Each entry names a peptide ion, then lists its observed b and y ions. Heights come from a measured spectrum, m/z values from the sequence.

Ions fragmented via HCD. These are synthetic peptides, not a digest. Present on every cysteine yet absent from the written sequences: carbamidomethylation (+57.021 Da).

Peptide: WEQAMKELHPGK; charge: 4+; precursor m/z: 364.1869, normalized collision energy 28
147.113 | 18 = y1; 151.097 | 29 = y3++; 204.134 | 30 = y2; 219.627 | 5 = y4++;
276.169 | 8 = y5++; 301.187 | 100 = y3; 313.841 | 1 = y8+++; 316.129 | 4 = b2;
337.520 | 4 = y9+++; 340.690 | 4 = y6++; 404.737 | 17 = y7++; 423.220 | 5 = y11+++;
438.246 | 9 = y4; 444.188 | 3 = b3; 470.258 | 12 = y8++; 505.776 | 18 = y9++;
551.330 | 7 = y5; 646.265 | 1 = b5; 680.373 | 13 = y6; 808.468 | 6 = y7

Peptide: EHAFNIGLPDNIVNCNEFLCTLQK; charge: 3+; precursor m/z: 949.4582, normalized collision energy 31
147.113 | 11 = y1; 267.109 | 24 = b2; 275.171 | 14 = y2; 338.146 | 22 = b3;
385.185 | 2 = b7++; 388.255 | 15 = y3; 485.214 | 8 = b4; 489.303 | 24 = y4;
599.257 | 17 = b5; 604.788 | 7 = b11++; 649.334 | 51 = y5; 661.330 | 15 = b12++;
712.341 | 34 = b6; 762.418 | 31 = y6; 769.363 | 39 = b7; 882.447 | 100 = b8;
909.486 | 31 = y7; 982.964 | 3 = y16++; 1038.529 | 15 = y8; 1039.506 | 6 = y17++;
1094.526 | 7 = b10; 1152.572 | 18 = y9; 1208.569 | 25 = b11; 1312.602 | 18 = y10;
1321.654 | 11 = b12; 1420.722 | 7 = b13; 1426.645 | 37 = y11; 1525.714 | 19 = y12

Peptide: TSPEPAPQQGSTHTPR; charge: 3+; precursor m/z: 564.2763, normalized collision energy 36
175.119 | 1 = y1; 189.087 | 8 = b2; 255.643 | 1 = y4++; 272.172 | 11 = y2;
373.219 | 8 = y3; 378.193 | 2 = y7++; 442.223 | 1 = y8++; 506.252 | 4 = y9++;
510.278 | 6 = y4; 554.778 | 100 = y10++; 590.297 | 15 = y11++; 611.326 | 4 = y5;
638.823 | 31 = y12++; 698.358 | 5 = y6; 751.871 | 1 = y14++; 755.379 | 23 = y7;
883.438 | 23 = y8; 1011.497 | 5 = y9; 1108.549 | 18 = y10; 1179.587 | 3 = y11;
1276.639 | 3 = y12

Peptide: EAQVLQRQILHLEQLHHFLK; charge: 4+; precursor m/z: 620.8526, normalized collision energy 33
147.113 | 38 = y1; 201.087 | 9 = b2; 260.197 | 17 = y2; 272.666 | 8 = y4++;
329.146 | 16 = b3; 341.195 | 6 = y5++; 407.265 | 19 = y3; 413.233 | 3 = b7++;
434.575 | 10 = y10+++; 461.767 | 2 = y7++; 472.270 | 3 = y11+++; 477.262 | 2 = b8++;
544.324 | 33 = y4; 582.830 | 16 = y9++; 604.685 | 12 = y14+++; 647.371 | 42 = y15+++;
651.359 | 42 = y10++; 681.383 | 22 = y5; 685.065 | 100 = y16+++; 707.901 | 19 = y11++;
718.088 | 83 = y17+++; 760.774 | 43 = y18+++; 764.443 | 6 = y12++; 778.766 | 5 = b19+++;
779.939 | 4 = b13++; 784.453 | 14 = y19+++; 794.467 | 6 = y6; 843.968 | 4 = b14++;
922.526 | 7 = y7; 953.516 | 6 = b8; 1051.568 | 16 = y8; 1164.652 | 10 = y9

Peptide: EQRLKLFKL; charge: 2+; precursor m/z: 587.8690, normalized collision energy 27
132.102 | 4 = y1; 260.197 | 25 = y2; 407.265 | 7 = y3; 414.210 | 3 = b3;
458.274 | 6 = b7++; 522.322 | 100 = b8++; 523.348 | 17 = y8++; 527.294 | 4 = b4;
655.389 | 10 = b5; 768.473 | 17 = b6; 915.541 | 44 = b7

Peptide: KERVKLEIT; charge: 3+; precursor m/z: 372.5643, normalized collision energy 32
120.066 | 100 = y1; 233.150 | 4 = y2; 257.161 | 4 = b4++; 321.208 | 5 = b5++;
351.723 | 5 = y6++; 377.750 | 16 = b6++; 414.246 | 8 = b3; 442.272 | 37 = b7++;
498.814 | 5 = b8++; 513.314 | 23 = b4; 641.409 | 21 = b5; 754.493 | 9 = b6;
883.536 | 21 = b7